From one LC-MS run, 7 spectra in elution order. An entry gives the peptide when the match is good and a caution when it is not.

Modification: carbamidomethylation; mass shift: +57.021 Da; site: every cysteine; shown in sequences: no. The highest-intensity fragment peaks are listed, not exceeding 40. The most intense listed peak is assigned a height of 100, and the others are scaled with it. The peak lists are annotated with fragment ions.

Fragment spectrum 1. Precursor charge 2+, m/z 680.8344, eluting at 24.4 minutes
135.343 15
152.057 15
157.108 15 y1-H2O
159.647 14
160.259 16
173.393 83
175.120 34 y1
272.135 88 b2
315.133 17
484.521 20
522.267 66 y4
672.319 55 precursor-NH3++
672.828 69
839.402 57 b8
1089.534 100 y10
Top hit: RDPVANADFAER
Probability correct: 90%

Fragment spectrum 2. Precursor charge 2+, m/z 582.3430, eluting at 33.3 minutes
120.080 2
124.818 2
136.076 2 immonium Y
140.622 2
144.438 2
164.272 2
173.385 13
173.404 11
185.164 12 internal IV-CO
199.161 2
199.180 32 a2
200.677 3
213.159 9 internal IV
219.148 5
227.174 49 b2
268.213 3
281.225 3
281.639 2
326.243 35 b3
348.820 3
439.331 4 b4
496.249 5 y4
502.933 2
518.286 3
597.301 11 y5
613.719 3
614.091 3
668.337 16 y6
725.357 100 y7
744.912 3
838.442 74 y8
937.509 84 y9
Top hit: LIVIGATAYSR
Probability correct: 99%

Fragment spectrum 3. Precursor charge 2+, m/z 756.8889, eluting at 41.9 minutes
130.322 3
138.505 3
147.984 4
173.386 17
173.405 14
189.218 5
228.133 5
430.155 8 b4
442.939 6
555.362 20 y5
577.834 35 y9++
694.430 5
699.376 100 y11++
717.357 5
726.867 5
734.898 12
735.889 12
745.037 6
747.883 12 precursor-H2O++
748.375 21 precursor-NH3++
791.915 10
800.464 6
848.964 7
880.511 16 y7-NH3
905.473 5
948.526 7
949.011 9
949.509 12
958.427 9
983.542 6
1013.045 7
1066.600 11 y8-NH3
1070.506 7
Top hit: DNEAWWRPLLGR
Probability correct: 90%

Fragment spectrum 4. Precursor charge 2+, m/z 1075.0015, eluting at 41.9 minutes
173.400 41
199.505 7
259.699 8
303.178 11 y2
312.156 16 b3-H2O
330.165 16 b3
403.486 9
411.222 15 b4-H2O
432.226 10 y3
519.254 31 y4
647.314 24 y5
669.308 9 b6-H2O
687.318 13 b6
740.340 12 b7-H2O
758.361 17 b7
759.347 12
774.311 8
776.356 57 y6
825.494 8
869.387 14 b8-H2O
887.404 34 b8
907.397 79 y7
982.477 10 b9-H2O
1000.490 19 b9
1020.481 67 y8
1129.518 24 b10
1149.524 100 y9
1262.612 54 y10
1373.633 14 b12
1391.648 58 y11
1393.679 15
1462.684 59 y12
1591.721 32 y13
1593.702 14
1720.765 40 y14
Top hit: LDTVEEAELELMEQSEQR
Probability correct: 99%

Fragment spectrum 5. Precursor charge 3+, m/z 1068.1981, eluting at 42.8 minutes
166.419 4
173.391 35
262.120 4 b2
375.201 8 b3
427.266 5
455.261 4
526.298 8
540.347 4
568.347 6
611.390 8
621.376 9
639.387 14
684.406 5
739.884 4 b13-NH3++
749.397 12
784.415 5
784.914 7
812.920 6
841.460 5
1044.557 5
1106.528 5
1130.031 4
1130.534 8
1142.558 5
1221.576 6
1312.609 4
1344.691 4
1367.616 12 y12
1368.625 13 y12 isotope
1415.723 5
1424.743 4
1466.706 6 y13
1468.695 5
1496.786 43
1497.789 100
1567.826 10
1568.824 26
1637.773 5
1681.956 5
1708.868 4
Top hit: NFIAAEKFPYQSVAGLVFDSGSYHANLEK
Probability correct: 60%

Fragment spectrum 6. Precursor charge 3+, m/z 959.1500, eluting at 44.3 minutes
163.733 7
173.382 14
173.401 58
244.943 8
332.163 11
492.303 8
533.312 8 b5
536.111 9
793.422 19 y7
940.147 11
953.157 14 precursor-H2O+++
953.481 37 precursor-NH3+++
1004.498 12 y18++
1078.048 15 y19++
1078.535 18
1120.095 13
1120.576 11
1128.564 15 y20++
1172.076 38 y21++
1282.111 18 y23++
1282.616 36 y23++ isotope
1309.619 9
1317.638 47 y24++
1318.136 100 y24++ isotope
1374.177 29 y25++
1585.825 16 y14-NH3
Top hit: KLAGYSTFGNFSNRPAEELAAFLSER
Probability correct: 90%

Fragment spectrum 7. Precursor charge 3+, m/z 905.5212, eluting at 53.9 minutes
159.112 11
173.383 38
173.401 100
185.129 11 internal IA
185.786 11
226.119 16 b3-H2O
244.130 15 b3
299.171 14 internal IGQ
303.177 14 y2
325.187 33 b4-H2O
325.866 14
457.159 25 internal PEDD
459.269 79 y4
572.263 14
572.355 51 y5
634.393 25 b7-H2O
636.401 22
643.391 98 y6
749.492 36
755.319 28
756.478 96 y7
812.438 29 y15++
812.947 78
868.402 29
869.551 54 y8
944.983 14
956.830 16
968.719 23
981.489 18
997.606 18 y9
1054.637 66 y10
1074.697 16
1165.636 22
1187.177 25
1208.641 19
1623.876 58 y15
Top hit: GVSVPVIVGGIIPEDDIGQLIALGVQR
Probability correct: 90%

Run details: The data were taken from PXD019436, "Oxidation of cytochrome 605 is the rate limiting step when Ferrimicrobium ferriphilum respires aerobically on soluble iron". Species: Ferrimicrobium acidiphilum DSM 19497. The proteins were cleaved with trypsin. Note that the data were acquired on Orbitrap Fusion with HCD fragmentation.